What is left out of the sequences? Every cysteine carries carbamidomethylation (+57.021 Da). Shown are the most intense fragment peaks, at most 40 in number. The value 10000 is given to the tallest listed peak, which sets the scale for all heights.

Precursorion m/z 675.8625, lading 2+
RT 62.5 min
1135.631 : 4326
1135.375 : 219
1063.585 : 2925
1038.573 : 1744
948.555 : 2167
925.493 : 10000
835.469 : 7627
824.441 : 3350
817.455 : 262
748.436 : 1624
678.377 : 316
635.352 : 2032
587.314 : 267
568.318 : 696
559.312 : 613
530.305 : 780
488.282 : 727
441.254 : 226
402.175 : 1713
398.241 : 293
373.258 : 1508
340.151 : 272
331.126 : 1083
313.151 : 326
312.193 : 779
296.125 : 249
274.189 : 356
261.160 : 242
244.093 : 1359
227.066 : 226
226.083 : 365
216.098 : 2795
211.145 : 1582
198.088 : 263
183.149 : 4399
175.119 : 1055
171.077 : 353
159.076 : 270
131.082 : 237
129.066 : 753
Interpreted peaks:
925.49  y7
183.15  internal PI-28
1135.63  y9
824.44  y6
216.10  b2
1038.57  y8
211.15  internal PI
175.12  y1
530.31  y4
312.19  internal PIT
568.32  y9^2
559.31  y9-18^2
274.19  y2
313.15  b3
198.09  b2-18
296.13  b3-17
Proposed sequence: TNPITFFQQVR, probability 0.99
Mods: none
Formula: C62H95N17O17
Error: +0.9 ppm
Matched intensity: 55%
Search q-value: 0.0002

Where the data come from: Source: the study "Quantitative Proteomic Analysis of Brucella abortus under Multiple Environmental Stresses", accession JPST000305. The sample was obtained from Brucella abortus. Sample details: strain: 104-M; material: cells. Proteins were proteolysed with trypsin. What were the spectra measured on? Q Exactive.